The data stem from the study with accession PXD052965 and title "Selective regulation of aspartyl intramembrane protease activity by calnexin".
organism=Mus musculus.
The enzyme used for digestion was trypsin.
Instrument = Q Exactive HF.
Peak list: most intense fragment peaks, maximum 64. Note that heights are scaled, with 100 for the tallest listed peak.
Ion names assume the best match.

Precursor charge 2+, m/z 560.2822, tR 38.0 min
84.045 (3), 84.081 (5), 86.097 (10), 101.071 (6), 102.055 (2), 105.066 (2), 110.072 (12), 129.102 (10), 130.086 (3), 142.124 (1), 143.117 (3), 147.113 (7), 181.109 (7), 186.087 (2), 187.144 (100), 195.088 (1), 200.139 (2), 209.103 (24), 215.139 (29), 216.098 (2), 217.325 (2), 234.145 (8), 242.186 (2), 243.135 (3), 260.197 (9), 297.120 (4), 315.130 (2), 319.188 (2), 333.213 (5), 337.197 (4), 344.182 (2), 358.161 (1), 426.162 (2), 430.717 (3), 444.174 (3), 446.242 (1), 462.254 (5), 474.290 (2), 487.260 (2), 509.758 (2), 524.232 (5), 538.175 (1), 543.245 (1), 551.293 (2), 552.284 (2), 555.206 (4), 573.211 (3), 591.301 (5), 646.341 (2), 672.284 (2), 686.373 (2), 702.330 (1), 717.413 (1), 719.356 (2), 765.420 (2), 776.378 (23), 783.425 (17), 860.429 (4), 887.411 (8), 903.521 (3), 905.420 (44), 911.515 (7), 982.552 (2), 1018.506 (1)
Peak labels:
ion	m/z
y(1) +K	147.113
y(2) +S	234.145
y(3) +V	333.213
y(4) +E	462.254
y(5) +E	591.301
y(6) +Q	719.356
y(7) +G	776.378
y(8) +E	905.420
y(9) +L	1018.506
y(9)^2+	509.758
b(2) +TL	215.139
b(3) +E	344.182
y(1)-H2O	129.102
y(1)-NH3	130.086
y(6)-NH3	702.330
y(8)-H2O	887.411
a(2)	187.144
internal-GQ	186.087
internal-LE	243.135
internal-EGQ-H2O	297.120
internal-EGQ	315.130
internal-EEV	358.161
internal-EGQE	444.174
immonium E-H2O	84.045
immonium K-NH3	84.081
immonium L/I	86.097
immonium Q	101.071
immonium E	102.055
Match: TLEGQEEVSK
Confidence: secure, 99%
Next best: none found
Monoisotopic mass: 1118.5455 Da
Explained intensity: 67%
Bond coverage: 9 of 9
Peptide ends: one end was not made by the enzyme
Order not shown by the fragments: none